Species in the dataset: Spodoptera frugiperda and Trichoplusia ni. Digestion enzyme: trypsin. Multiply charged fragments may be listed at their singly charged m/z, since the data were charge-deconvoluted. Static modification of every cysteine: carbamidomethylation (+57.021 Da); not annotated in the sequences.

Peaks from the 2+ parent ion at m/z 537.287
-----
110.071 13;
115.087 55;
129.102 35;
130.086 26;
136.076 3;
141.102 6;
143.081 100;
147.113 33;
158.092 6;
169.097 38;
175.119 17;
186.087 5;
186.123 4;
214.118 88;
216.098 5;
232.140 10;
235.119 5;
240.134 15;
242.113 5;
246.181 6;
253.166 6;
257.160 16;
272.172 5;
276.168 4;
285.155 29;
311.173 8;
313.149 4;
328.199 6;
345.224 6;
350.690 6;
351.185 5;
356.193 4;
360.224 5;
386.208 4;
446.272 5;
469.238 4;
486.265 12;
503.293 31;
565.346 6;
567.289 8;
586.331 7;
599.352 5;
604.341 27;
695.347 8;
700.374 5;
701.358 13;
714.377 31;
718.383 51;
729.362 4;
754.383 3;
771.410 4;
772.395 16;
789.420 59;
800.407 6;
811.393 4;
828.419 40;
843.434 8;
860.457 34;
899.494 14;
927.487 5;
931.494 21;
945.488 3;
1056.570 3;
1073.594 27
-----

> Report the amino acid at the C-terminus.
Arginine, i.e. R.

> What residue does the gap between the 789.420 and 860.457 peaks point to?
Peak-to-peak difference 71.037; matches alanine (A), residue mass 71.037.

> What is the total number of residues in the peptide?
12 amino acid residues.

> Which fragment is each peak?
115.087 (a2) | 143.081 (b2) | 158.092 (y1-NH3) | 175.119 (y1) | 186.087 (internal AN) | 186.123 (a3) | 214.118 (b3) | 216.098 (internal NT) | 232.140 (y2) | 257.160 (a4) | 285.155 (b4) | 328.199 (y3-NH3) | 345.224 (y3) | 350.690 (y7-H2O^2) | 351.185 (y7-NH3^2) | 356.193 (b5) | 386.208 (y8-H2O^2) | 446.272 (y4) | 486.265 (y5-NH3) | 503.293 (y5) | 586.331 (y6-H2O) | 604.341 (y6) | 700.374 (y7-H2O) | 701.358 (y7-NH3) | 718.383 (y7) | 771.410 (y8-H2O) | 772.395 (y8-NH3) | 789.420 (y8) | 843.434 (y9-NH3) | 860.457 (y9) | 931.494 (y10)

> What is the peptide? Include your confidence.
AAAAANTGTLGR [firm, 99%]

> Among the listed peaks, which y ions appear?
y1, y2, y3, y4, y5, y6, y7, y8, y9 and y10.

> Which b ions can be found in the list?
b2, b3, b4 and b5.

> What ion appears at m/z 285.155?
The peak at m/z 285.155 belongs to b4, i.e. the first 4 residues (AAAA), charge 1+.

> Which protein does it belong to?
SFRICE_001858 (SFRICE_001858, A0A2H1V7H1, Spodoptera frugiperda), residues 1022 to 1033; number of other genes with the same peptide: 2.